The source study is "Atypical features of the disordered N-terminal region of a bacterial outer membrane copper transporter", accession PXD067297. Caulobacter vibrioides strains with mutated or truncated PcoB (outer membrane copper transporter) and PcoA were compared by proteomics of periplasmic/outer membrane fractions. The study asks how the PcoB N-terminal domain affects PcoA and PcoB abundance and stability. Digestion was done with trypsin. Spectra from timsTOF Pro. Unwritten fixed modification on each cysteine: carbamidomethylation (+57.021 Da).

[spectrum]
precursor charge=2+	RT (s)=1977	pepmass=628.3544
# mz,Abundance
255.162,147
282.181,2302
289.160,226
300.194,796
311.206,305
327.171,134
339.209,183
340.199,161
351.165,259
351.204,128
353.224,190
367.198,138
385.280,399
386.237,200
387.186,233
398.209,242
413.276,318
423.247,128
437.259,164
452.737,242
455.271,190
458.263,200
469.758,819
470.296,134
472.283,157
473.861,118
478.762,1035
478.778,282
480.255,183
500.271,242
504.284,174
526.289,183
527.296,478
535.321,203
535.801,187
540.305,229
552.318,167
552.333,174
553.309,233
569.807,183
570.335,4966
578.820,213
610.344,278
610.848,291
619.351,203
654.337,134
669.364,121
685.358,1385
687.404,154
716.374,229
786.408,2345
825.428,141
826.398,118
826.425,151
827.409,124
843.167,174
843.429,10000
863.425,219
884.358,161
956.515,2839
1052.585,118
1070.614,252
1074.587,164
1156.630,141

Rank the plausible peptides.
VSILGTDPALNR
Match probability: 0.99

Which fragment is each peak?
y2 = 289.160; y5 = 570.335; y6 = 685.358; y7 = 786.408; y8 = 843.429; y9 = 956.515; y9(2+) = 478.762; y11 = 1156.630; y11(2+) = 578.820; b3 = 300.194; b4 = 413.276; b5 = 470.296; y4-H2O = 455.271; y5-NH3 = 553.309; y8-H2O = 825.428; y8-NH3 = 826.398; y9-H2O(2+) = 469.758; y10-NH3 = 1052.585; y11-H2O(2+) = 569.807; b3-H2O = 282.181; a4 = 385.280; p-H2O(2+) = 619.351; internal LGTD = 387.186; y8-NH3 isotope = 827.409

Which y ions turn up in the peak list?
y2, y5, y6, y7, y8, y9 and y11.

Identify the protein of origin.
N-acetyl-glucosamine/N-acetyl-chitin oligosaccharide outer membrane transporter nagA (nagA, A0A0H3C6W8), residues 97 to 108.

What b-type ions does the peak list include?
b3, b4 and b5.